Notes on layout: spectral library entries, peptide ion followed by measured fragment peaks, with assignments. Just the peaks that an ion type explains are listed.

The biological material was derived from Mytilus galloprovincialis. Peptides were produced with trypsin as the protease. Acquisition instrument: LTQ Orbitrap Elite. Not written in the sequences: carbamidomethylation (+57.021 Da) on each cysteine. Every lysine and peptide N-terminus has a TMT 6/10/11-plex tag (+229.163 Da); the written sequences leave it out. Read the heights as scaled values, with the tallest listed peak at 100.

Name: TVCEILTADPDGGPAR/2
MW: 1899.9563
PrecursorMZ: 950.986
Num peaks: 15
175.1192 9 y1
230.1704 23 cleaved tag
326.1813 14 y3-NH3
331.2179 17 b1
412.2757 6 b2-H2O
430.2859 9 b2
457.2521 53 y5
590.3155 7 b3
669.3325 100 y7
691.3674 8 a4
719.3608 36 b4
832.4417 22 b5
945.5328 17 b6
1182.6104 9 y12
1232.6390 17 b9
Probability: 0.99